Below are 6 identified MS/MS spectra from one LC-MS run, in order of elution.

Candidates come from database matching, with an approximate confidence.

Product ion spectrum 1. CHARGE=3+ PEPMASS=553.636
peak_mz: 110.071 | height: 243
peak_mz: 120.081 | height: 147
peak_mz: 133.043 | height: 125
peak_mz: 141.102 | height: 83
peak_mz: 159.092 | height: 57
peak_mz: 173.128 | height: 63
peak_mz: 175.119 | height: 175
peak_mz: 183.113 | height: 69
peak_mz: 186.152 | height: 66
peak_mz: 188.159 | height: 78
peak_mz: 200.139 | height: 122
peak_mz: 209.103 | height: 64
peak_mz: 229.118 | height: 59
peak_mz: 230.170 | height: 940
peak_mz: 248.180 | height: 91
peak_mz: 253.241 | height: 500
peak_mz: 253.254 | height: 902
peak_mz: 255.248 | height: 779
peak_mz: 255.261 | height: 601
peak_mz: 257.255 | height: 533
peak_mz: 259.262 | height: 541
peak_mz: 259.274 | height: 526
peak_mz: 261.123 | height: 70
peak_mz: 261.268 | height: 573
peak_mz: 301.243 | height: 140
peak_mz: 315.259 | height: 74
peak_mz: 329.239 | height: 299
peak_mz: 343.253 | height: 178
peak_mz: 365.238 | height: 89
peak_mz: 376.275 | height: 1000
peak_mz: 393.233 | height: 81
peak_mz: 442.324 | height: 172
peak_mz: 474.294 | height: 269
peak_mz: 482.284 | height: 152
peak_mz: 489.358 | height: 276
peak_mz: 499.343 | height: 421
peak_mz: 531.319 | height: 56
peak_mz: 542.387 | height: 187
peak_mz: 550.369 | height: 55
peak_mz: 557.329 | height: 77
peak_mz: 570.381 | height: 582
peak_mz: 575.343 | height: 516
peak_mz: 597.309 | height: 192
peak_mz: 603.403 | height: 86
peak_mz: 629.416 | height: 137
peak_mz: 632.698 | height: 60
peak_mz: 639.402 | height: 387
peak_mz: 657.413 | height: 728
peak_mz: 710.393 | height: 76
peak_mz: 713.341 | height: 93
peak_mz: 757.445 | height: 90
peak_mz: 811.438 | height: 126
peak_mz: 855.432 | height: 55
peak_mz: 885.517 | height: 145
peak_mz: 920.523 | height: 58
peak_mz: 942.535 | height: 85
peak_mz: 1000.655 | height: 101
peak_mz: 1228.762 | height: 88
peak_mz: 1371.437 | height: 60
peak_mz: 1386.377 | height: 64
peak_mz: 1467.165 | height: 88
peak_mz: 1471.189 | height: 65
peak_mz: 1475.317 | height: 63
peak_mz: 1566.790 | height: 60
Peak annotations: 175.119 y(1) +R | 482.284 y(4) +VHA | 597.309 y(5) +D | 710.393 y(6) +I | 811.438 y(7) +T | 343.253 b(1) +[TMT6plex]-I | 474.294 b(2) +M | 575.343 b(3) +T | 557.329 b(3)-H2O | 315.259 a(1) | 110.071 immonium H | 133.043 immonium C(cam) | 230.170 intact tag
Possible sequences:
#1 [TMT6plex]-IMTIC[Carbamidomethyl]TIDVHAR (0.90)
Measured neutral mass: 1657.886 Da | Order not shown by the fragments: I4-C5, V9-A11
Probably co-isolated: [TMT6plex]-VIGASIDGNNIK[TMT6plex] [z=3] - 376.275 y(1) | 442.324 b(2) | 489.358 y(2) | 499.343 b(3) | 570.381 b(4) | 603.403 y(3) | 657.413 b(5)

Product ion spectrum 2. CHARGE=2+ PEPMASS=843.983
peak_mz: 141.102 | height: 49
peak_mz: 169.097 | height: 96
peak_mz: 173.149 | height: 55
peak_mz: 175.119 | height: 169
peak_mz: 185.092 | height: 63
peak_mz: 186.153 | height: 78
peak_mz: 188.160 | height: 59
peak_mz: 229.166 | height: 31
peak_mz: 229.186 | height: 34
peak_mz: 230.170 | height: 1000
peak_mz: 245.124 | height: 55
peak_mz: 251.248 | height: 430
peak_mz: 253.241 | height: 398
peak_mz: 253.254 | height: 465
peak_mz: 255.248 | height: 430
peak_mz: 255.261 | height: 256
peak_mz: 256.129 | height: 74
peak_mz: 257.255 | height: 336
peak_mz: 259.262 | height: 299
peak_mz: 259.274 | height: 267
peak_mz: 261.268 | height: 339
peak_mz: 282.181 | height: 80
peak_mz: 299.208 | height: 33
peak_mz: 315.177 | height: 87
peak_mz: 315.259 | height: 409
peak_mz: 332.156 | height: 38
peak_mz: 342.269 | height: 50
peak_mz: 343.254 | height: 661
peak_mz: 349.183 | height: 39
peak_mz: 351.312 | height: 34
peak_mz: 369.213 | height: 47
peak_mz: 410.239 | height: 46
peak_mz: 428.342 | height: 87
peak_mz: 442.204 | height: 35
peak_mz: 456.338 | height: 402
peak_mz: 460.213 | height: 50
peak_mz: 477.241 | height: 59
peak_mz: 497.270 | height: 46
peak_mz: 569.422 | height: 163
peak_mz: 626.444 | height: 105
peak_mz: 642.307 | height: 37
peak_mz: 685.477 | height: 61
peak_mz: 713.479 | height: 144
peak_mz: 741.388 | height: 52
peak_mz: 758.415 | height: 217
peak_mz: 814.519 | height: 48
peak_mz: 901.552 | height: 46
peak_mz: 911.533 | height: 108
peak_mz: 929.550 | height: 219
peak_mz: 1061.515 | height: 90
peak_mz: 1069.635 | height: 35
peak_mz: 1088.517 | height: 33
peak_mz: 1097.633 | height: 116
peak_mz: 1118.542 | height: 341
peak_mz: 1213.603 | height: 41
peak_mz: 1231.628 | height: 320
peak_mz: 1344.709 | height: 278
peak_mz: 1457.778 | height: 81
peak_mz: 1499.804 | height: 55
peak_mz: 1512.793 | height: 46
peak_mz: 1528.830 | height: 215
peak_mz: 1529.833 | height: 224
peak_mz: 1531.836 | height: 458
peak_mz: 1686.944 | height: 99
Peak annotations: 175.119 y(1) +R | 349.183 y(3) +SS | 477.241 y(4) +Q | 758.415 y(7) +PAI | 1061.515 y(10) +SES | 1118.542 y(11) +G | 1231.628 y(12) +L | 1344.709 y(13) +L | 343.254 b(1) +[TMT6plex]-L | 456.338 b(2) +L | 569.422 b(3) +L | 626.444 b(4) +G | 713.479 b(5) +S | 929.550 b(7) +ES | 1097.633 b(9) +PA | 245.124 y(2)-NH3 | 332.156 y(3)-NH3 | 460.213 y(4)-NH3 | 741.388 y(7)-NH3 | 911.533 b(7)-H2O | 315.259 a(1) | 428.342 a(2) | 685.477 a(5) | 901.552 a(7) | 256.129 internal SPA | 282.181 internal PAI | 369.213 internal SPAI | 410.239 internal PAIQ | 497.270 internal PAIQS | 230.170 intact tag
Possible sequences:
#1 [TMT6plex]-LLLGSESPAIQSSR (0.99)
Measured neutral mass: 1685.951 Da | Order not shown by the fragments: E6-S7, P8-A9

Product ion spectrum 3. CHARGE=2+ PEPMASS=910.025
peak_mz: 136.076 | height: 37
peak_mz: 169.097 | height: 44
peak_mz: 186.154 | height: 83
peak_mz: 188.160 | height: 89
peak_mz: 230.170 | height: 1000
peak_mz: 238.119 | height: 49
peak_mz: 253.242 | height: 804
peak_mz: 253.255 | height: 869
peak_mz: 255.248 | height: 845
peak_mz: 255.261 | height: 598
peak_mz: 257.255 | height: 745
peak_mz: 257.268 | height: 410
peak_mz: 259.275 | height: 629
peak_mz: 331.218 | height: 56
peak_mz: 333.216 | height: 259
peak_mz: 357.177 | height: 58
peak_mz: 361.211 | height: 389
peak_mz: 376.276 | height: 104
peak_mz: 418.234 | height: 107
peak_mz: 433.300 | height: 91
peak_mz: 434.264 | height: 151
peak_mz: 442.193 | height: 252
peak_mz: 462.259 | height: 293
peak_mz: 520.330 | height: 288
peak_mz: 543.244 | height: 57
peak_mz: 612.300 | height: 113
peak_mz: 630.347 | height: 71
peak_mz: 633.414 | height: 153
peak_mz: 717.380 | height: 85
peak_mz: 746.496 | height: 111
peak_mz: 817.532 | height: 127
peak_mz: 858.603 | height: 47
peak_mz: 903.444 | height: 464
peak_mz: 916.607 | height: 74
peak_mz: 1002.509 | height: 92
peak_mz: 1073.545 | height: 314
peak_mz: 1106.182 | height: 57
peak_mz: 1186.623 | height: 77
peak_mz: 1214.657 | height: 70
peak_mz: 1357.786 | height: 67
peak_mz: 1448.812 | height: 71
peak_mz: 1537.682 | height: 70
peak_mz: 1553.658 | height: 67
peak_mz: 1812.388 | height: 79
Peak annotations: 376.276 y(1) +K[TMT6plex] | 433.300 y(2) +G | 520.330 y(3) +S | 633.414 y(4) +I | 746.496 y(5) +L | 817.532 y(6) +A | 916.607 y(7) +V | 1357.786 y(12) | 361.211 b(1) +[TMT6plex]-M | 462.259 b(2) +T | 630.347 b(4) +PA | 717.380 b(5) +S | 903.444 b(7) +AD | 1002.509 b(8) +V | 1073.545 b(9) +A | 1186.623 b(10) +L | 333.216 a(1) | 434.264 a(2) | 357.177 internal TPAS | 442.193 internal PASAD | 230.170 intact tag
Possible sequences:
#1 [TMT6plex]-MTPASADVALISGK[TMT6plex] (0.99)
Measured neutral mass: 1818.035 Da | Order not shown by the fragments: P3-A4, A6-D7

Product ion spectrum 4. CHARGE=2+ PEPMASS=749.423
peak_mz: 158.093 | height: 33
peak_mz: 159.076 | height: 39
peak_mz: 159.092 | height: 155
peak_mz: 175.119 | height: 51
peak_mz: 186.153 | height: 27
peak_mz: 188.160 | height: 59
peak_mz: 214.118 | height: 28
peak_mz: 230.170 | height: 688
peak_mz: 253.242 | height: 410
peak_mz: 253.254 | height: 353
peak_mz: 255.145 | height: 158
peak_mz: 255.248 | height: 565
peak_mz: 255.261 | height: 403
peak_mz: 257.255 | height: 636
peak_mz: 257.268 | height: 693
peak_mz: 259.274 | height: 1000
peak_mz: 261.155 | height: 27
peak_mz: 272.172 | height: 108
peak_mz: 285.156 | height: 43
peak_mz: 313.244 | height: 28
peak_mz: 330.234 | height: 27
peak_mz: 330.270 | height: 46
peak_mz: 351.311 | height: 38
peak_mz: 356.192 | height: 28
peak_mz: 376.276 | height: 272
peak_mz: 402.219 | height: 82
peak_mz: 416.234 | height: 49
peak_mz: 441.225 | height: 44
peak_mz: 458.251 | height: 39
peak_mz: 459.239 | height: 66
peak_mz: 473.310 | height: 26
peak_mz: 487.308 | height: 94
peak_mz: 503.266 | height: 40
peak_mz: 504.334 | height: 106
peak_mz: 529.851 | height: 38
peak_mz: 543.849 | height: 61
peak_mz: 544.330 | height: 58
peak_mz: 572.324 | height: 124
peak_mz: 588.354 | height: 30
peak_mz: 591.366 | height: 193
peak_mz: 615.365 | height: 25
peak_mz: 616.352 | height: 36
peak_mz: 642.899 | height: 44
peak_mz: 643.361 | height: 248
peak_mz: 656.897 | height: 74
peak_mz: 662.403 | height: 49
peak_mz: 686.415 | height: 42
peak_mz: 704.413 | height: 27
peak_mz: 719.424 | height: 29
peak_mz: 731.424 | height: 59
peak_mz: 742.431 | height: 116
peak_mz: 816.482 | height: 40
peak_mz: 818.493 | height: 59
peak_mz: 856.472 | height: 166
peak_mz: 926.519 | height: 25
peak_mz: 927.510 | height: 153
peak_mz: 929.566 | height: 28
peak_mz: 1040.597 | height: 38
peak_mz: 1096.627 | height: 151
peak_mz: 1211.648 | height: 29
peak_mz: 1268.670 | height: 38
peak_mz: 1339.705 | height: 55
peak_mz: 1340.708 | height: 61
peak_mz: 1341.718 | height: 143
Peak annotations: 175.119 y(1) +R | 272.172 y(2) +P | 458.251 y(3) +W | 926.519 y(8) | 1096.627 y(10) +GI | 1211.648 y(11) +D | 402.219 b(2) +[TMT6plex]-GD | 459.239 b(3) +G | 572.324 b(4) +I | 643.361 b(5) +A | 742.431 b(6) +V | 856.472 b(7) +N | 927.510 b(8) +A | 1040.597 b(9) +L | 158.093 y(1)-NH3 | 255.145 y(2)-NH3 | 441.225 b(3)-H2O | 544.330 a(4) | 615.365 a(5) | 285.156 internal AVN | 356.192 internal AVNA | 159.092 immonium W | 230.170 intact tag
Possible sequences:
#1 [TMT6plex]-GDGIAVNALWPR (0.99)
Measured neutral mass: 1496.831 Da | Order not shown by the fragments: none

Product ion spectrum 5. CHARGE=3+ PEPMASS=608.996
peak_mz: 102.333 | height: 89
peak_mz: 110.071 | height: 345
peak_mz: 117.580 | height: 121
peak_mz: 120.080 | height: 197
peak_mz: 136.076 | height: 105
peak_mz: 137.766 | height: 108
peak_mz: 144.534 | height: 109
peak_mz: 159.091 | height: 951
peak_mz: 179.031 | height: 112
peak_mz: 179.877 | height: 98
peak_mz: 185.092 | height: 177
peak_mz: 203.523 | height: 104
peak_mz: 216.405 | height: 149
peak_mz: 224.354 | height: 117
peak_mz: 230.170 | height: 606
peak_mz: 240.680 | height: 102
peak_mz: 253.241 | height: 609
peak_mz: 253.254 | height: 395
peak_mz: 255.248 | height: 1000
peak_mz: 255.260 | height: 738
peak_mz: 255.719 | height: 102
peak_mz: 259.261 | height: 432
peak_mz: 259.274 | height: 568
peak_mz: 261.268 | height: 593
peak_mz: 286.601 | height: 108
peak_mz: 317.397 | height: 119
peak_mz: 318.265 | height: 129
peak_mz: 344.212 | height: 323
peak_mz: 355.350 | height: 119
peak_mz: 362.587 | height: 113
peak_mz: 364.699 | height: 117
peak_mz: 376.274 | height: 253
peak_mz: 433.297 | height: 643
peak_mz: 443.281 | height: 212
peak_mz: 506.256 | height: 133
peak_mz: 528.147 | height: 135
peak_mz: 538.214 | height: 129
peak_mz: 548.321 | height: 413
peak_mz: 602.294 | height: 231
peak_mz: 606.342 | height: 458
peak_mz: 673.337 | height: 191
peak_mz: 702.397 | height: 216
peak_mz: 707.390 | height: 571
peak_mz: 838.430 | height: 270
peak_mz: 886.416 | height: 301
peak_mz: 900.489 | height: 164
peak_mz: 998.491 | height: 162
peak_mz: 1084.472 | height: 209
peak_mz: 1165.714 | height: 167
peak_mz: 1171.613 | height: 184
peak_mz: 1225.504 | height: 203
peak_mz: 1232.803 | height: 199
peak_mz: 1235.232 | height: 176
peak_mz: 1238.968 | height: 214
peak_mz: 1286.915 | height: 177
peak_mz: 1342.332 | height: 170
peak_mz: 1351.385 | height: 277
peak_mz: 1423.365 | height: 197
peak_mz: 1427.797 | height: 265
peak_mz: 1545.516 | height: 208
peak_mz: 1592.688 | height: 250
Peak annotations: 376.274 y(1) +K[TMT6plex] | 433.297 y(2) +G | 548.321 y(3) +D | 702.397 y(5) +GP | 344.212 b(1) +[TMT6plex]-N | 443.281 b(2) +V | 606.342 b(3) +Y | 707.390 b(4) +T | 838.430 b(5) +M | 136.076 immonium Y | 159.091 immonium W | 230.170 intact tag
Possible sequences:
#1 [TMT6plex]-NVYTMWVGPDGK[TMT6plex] (0.99)
Measured neutral mass: 1823.966 Da | Order not shown by the fragments: W6-V7, G8-P9

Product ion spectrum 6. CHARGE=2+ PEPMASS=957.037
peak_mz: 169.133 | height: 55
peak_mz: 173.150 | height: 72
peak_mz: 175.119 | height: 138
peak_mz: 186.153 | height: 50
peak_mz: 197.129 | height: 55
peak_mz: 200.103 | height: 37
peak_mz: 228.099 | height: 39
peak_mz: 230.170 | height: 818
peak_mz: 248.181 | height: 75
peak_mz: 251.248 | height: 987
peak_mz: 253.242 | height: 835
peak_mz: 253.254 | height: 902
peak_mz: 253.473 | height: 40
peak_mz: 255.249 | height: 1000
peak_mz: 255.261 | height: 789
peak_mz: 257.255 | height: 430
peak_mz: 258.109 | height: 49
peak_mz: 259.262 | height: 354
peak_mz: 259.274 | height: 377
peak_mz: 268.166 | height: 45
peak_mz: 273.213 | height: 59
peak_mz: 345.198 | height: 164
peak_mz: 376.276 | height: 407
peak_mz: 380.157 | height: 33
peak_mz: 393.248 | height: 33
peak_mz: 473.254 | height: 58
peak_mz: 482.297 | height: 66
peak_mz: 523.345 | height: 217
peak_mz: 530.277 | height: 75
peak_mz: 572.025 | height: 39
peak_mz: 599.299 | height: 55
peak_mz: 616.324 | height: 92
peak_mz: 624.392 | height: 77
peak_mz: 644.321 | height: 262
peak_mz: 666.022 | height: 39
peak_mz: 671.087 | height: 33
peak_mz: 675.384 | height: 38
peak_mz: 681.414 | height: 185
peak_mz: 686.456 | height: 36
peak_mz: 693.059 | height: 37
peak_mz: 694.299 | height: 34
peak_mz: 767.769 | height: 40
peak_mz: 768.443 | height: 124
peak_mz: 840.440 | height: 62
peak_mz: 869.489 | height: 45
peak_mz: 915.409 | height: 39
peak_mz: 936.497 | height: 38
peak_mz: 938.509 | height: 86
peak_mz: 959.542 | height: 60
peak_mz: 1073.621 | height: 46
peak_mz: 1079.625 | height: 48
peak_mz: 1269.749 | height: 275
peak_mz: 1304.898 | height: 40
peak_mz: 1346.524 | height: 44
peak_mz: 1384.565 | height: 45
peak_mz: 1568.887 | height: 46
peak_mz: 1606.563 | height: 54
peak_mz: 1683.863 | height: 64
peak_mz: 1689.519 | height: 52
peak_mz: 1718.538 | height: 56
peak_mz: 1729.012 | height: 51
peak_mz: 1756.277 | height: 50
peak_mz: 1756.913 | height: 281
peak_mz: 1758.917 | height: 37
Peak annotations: 175.119 y(1) +R | 675.384 y(6) | 1073.621 y(10) | 1269.749 y(12) +PV | 1568.887 y(15) +QGN | 345.198 b(1) +[TMT6plex]-D | 473.254 b(2) +Q | 530.277 b(3) +G | 644.321 b(4) +N | 840.440 b(6) +PV | 936.497 b(7)-NH3 | 616.324 a(4) | 230.170 intact tag
Possible sequences:
#1 [TMT6plex]-DQGNPVLTAITQATVR (0.90)
Measured neutral mass: 1912.059 Da | Order not shown by the fragments: P5-V6, L7-I10, T11-V15

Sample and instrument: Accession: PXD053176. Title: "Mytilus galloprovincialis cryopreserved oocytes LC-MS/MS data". This one is from Mytilus galloprovincialis. Experimental condition: material: oocytes; multiplexed conditions: seawater control, DMSO 1.5 M, ethylene glycol 1.5 M, each cryoprotectant with flash freezing or monitored slow freezing; fraction: 6. Proteins were digested with trypsin. Recorded on LTQ Orbitrap Elite.